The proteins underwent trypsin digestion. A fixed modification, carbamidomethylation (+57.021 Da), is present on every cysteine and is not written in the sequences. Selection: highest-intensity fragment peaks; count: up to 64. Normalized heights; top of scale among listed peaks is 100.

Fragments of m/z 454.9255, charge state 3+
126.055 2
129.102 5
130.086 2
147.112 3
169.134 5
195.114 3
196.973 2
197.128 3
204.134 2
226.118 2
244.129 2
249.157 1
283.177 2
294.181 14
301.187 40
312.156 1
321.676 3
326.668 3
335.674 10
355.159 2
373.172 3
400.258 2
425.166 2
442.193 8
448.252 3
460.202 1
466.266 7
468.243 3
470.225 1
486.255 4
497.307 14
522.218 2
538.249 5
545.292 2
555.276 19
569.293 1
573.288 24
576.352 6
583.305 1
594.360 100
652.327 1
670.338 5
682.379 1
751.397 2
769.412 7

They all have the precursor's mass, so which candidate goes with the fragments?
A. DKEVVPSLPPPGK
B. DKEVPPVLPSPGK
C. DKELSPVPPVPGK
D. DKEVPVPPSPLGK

Candidate C, DKELSPVPPVPGK.

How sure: confident, 99%
Peak identities: y1 147.112 | y2 204.134 | y3 301.187 | y4 400.258 | y5 497.307 | y5++ 249.157 | y6 594.360 | b2 244.129 | b3 373.172 | b4 486.255 | b5 573.288 | b6 670.338 | b6++ 335.674 | b7 769.412 | y1-H2O 129.102 | y1-NH3 130.086 | y3-H2O 283.177 | b2-H2O 226.118 | b3-H2O 355.159 | b4-H2O 468.243 | b5-H2O 555.276 | b6-H2O 652.327 | b6-H2O++ 326.668 | b7-H2O 751.397 | a5 545.292 | internal PV-CO 169.134 | internal PP 195.114 | internal PV 197.128 | internal PVP 294.181 | internal PPVPG 448.252